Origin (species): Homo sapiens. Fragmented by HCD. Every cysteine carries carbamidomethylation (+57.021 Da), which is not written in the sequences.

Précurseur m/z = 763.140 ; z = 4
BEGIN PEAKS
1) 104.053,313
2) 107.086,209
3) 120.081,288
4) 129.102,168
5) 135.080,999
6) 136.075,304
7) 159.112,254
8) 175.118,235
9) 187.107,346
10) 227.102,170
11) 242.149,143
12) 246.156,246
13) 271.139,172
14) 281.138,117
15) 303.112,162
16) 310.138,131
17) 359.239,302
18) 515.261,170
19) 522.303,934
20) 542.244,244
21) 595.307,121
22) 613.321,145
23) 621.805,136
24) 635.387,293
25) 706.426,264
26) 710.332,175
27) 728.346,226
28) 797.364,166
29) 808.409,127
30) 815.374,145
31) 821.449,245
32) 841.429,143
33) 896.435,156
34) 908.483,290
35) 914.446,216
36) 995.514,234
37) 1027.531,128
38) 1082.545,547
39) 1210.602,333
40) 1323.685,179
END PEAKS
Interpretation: [Acetyl]-AGKVSPETVDSVIMGNVLQSSSDAIYLAR (90%)
Mods: acetylation on the N-terminus; Chemical formula: C131H217N35O46S; Calculated monoisotopic mass: 3048.5438 Da; Species: Homo sapiens; Neutral mass: 3048.531 Da; Residues the ladder does not order: A1-V17
Peaks accounted for: y1 = 175.118; y2 = 246.156; y3 = 359.239; y4 = 522.303; y5 = 635.387; y6 = 706.426; y7 = 821.449; y8 = 908.483; y9 = 995.514; y10 = 1082.545; y11 = 1210.602; y12 = 1323.685; VS-CO internal = 159.112; VS internal = 187.107; PE internal = 227.102; LQ internal = 242.149; GNV internal = 271.139; MGN internal = 303.112; PETVD internal = 542.244; immonium M = 104.053; immonium Y = 136.075